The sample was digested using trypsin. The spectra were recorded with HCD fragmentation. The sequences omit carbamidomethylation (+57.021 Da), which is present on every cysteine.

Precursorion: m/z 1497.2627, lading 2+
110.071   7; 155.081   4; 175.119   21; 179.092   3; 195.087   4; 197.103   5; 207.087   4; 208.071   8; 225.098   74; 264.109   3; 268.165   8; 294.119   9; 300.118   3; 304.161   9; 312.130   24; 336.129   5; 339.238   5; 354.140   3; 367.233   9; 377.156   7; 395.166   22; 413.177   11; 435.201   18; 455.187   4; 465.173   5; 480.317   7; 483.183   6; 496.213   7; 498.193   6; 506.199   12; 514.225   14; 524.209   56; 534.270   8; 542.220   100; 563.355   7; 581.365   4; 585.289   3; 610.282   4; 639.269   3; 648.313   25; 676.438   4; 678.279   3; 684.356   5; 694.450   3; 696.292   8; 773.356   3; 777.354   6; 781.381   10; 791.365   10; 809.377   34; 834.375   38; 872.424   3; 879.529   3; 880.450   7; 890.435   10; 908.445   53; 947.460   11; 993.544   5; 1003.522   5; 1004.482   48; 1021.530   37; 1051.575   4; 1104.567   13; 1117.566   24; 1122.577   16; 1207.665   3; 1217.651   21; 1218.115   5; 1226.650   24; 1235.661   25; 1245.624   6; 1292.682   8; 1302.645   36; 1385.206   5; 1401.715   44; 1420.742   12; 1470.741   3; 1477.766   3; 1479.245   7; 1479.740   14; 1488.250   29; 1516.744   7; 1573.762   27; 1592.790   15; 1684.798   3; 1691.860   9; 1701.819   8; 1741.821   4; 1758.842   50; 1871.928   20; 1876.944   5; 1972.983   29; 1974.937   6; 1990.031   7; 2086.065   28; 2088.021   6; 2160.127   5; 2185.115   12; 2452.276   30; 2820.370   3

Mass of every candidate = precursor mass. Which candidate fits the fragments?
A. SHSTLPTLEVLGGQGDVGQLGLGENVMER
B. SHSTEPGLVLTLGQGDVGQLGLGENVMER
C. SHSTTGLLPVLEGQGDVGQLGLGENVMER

Answer B: SHSTEPGLVLTLGQGDVGQLGLGENVMER.

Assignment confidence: 0.90
Assignments:
110.071 → imm H
155.081 → PG internal
175.119 → y1+
197.103 → a2+
207.087 → b2-H2O+
225.098 → b2+
268.165 → PGL internal
294.119 → b3-H2O+
304.161 → y2+
312.130 → b3+
367.233 → PGLV internal
395.166 → b4-H2O+
413.177 → b4+
435.201 → y3+
455.187 → HSTE internal
480.317 → PGLVL internal
514.225 → a5+
524.209 → b5-H2O+
534.270 → y4+
542.220 → b5+
581.365 → PGLVLT internal
639.269 → b6+
648.313 → y5+
678.279 → b7-H2O+
696.292 → b7+
777.354 → y6+
781.381 → a8+
791.365 → b8-H2O+
809.377 → b8+
834.375 → y7+
880.450 → a9+
890.435 → b9-H2O+
908.445 → b9+
947.460 → y8+
1003.522 → b10-H2O+
1004.482 → y9+
1021.530 → b10+
1104.567 → b11-H2O+
1117.566 → y10+
1122.577 → b11+
1207.665 → a12+
1217.651 → b12-H2O+
1226.650 → y24++
1235.661 → b12+
1245.624 → y11+
1292.682 → b13+
1302.645 → y12+
1385.206 → y27++
1401.715 → y13+
1420.742 → b14+
1477.766 → b15+
1488.250 → precursor-H2O++
1516.744 → y14+
1573.762 → y15+
1592.790 → b16+
1684.798 → y16-NH3+
1691.860 → b17+
1701.819 → y16+
1741.821 → y17-NH3+
1758.842 → y17+
1871.928 → y18+
1876.944 → b19+
1972.983 → y19+
1990.031 → b20+
2086.065 → y20+
2160.127 → b22+
2185.115 → y21+
2452.276 → y24+